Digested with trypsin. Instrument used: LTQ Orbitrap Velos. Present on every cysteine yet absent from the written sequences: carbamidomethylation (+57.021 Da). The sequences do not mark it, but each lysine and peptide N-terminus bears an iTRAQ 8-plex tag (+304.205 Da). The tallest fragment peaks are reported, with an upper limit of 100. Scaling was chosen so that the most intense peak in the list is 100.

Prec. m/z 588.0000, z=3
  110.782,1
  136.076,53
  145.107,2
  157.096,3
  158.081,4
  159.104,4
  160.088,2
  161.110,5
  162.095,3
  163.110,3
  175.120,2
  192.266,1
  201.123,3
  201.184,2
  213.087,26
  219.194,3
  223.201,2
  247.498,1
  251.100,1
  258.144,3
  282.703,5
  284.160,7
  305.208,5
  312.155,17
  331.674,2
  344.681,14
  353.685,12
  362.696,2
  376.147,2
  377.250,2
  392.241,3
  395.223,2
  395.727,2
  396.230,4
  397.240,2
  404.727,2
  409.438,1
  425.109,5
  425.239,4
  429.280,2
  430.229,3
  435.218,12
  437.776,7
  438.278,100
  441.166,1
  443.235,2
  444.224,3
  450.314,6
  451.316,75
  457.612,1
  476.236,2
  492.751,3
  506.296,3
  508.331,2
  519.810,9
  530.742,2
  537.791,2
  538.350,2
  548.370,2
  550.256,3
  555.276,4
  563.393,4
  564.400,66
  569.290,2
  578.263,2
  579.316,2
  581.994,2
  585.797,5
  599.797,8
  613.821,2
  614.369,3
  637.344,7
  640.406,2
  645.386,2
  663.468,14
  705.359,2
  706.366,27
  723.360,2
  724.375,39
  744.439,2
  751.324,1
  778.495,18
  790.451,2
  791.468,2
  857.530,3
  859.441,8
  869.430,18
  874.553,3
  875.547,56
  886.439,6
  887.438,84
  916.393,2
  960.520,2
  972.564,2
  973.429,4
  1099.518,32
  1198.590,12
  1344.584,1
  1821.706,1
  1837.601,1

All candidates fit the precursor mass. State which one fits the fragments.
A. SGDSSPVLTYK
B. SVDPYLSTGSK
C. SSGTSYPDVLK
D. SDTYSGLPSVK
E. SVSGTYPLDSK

It is C, SSGTSYPDVLK. Count of matched b and y ions: 2 for A, 3 for B, 14 for C, 2 for D and 3 for E.

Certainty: 99%
Peaks accounted for: Imm-Y = 136.08; int PD = 213.09; int SY = 251.10; y2^2 = 282.70; int PDV = 312.16; int YPD = 376.15; b1 = 392.24; int PDVL = 425.24; y5^2 = 438.28; y1 = 451.32; y6^2 = 519.81; y2 = 564.40; p-H2O^3 = 581.99; b4 = 637.34; y3 = 663.47; b5-H2O = 706.37; b5 = 724.38; y4 = 778.50; y5-H2O = 857.53; a6 = 859.44; b6-H2O = 869.43; y5 = 875.55; b6 = 887.44; b8 = 1099.52; b9 = 1198.59